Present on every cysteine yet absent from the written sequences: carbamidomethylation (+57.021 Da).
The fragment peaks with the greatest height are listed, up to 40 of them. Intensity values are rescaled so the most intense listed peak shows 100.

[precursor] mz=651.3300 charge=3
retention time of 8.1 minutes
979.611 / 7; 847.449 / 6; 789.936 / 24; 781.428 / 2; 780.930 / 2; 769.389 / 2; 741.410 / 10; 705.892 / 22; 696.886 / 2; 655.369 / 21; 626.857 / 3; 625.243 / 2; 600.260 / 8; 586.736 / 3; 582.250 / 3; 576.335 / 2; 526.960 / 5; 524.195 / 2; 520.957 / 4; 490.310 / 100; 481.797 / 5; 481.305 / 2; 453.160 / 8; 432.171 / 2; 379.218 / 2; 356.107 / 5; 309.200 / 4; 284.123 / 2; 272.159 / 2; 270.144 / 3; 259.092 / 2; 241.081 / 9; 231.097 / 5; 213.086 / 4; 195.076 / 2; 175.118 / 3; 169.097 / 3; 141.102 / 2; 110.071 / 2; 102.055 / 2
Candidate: EEDPATGTGDPPRKKPTR, probability 99%
Theoretical neutral mass: 1950.9759 Da
Intensity explained: 89%
Source protein: Ubiquitin carboxyl-terminal hydrolase 5 (USP5, P45974)
Organism: Homo sapiens
Labelled peaks:
102.055 a1
141.102 int. PA-CO
169.097 int. PA
175.118 y1
213.086 int. DP
231.097 a2
241.081 b2-H2O
259.092 b2
270.144 int. PAT
284.123 int. DPA
356.107 b3-H2O
453.160 b4-H2O
481.305 y8-H2O 2+
481.797 y8-NH3 2+
490.310 y8 2+
524.195 b5-H2O
526.960 y15 3+
576.335 y10 2+
625.243 b6-H2O
626.857 y11 2+
655.369 y12 2+
696.886 y13-H2O 2+
705.892 y13 2+
741.410 y14 2+
780.930 y15-H2O 2+
781.428 y15-NH3 2+
789.936 y15 2+
847.449 y16 2+
979.611 y8

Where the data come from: Sample origin: Homo sapiens. Sample details: strain: HEK293; material: cells; extract: total proteome; method: SILAC labelling; fraction: 06. Peptides were produced with trypsin as the protease. Ions fragmented via HCD.